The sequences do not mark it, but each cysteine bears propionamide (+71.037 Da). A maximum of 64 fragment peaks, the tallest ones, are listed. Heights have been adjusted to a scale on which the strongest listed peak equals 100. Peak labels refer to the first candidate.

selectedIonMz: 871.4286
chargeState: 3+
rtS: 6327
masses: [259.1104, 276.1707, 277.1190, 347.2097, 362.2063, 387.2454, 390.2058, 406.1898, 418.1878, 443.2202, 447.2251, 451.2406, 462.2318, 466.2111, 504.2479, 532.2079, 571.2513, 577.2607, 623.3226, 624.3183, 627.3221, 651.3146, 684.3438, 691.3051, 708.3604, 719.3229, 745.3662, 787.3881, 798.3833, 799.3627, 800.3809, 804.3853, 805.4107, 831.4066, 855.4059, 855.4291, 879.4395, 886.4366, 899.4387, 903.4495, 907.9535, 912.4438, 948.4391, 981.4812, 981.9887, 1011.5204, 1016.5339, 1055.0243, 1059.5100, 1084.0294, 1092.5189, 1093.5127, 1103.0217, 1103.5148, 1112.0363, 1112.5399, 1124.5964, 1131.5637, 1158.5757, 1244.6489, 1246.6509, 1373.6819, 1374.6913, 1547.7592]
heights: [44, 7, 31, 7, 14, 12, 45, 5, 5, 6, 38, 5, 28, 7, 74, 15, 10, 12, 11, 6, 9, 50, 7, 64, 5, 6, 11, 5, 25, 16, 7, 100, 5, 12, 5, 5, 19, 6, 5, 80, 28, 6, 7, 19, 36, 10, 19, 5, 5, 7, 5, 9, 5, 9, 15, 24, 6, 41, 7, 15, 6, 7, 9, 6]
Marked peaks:
y(2) +TR	276.1707
y(4) +GE	462.2318
y(5) +D	577.2607
y(6) +N	691.3051
y(7) +L	804.3853
y(8) +V	903.4495
y(9) +I	1016.5339
y(10) +D	1131.5637
y(11) +I	1244.6489
y(12) +E	1373.6819
y(13) +C	1547.7592
y(15) 2+ +PI	879.4395
y(16) 2+ +G	907.9535
y(17) 2+ +F	981.4812
y(18) 2+ +F	1055.0243
y(20) 2+ +GG	1112.0363
b(2) +(+42.01)-SF	277.1190
b(3) +L	390.2058
b(4) +G	447.2251
b(5) +G	504.2479
b(6) +F	651.3146
b(7) +F	798.3833
b(8) +G	855.4059
y(8)-NH3	886.4366
y(8)-H2O 2+	443.2202
y(16)-NH3 2+	899.4387
y(20)-H2O 2+	1103.0217
y(20)-NH3 2+	1103.5148
b(2)-H2O	259.1104
a(3)	362.2063
a(6)	623.3226
int CEID	532.2079
int PICEI	627.3221
y(17) 2+ isotope	981.9887
y(20) 2+ isotope	1112.5399
y(12) isotope	1374.6913
Suggested sequence: (+42.01)-SFLGGFFGPICEIDIVLNDGETR (secure)
Elemental formula: C118H178N28O37S; Monoisotopic mass: 2611.2628 Da; Mass error: +0.4 ppm; Bonds covered: 18 of 22; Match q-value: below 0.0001; Protein match: Vacuolar protein sorting-associated protein 26A (VPS26A, O75436); Protein's organism: Homo sapiens; Neutral mass: 2611.264 Da; Order not shown by the fragments: S1-F2, P9-I10, G20-E21, T22-R23

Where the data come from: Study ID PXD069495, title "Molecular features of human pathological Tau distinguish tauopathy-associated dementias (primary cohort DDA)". The sample originates from Homo sapiens. Recorded for this sample: material: cerebral cortex; clinical group: chronic traumatic encephalopathy; extract: sarkosyl-insoluble fraction. Digestion: trypsin. Instrument = timsTOF Pro.